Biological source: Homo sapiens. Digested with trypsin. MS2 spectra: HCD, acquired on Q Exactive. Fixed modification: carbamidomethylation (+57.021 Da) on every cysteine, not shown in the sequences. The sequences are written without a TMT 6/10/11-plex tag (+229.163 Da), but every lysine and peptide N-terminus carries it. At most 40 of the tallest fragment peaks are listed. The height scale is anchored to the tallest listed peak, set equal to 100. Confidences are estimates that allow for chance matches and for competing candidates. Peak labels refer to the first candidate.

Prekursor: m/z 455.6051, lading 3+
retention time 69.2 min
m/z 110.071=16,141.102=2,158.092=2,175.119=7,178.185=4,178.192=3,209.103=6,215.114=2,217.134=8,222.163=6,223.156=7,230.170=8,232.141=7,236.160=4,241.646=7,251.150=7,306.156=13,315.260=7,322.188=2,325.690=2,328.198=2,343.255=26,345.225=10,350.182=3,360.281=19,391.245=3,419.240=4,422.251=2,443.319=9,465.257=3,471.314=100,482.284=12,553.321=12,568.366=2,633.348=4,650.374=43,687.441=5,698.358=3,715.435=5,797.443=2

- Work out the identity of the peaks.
  471.314 -> b2+; 650.374 -> y6+; 343.255 -> b1+; 110.071 -> Imm-H; 306.156 -> internal PAH; 482.284 -> y4+; 553.321 -> y5+; 345.225 -> y3+; 443.319 -> a2+; 230.170 -> intact tag; 175.119 -> y1+; 241.646 -> y4++; 223.156 -> internal HI-CO; 232.141 -> y2+; 315.260 -> a1+; 251.150 -> internal HI; 209.103 -> internal AH; 715.435 -> b4+; 687.441 -> a4+; 419.240 -> internal PAHI; 633.348 -> y6-NH3+; 465.257 -> y4-NH3+; 328.198 -> y3-NH3+; 322.188 -> internal AHI; 215.114 -> y2-NH3+; 568.366 -> b3+; 797.443 -> y7+; 325.690 -> y6++; 158.092 -> y1-NH3+

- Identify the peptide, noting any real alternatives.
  {"LQPFPAHIGR": "high, 99%"}

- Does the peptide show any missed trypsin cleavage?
  None were missed.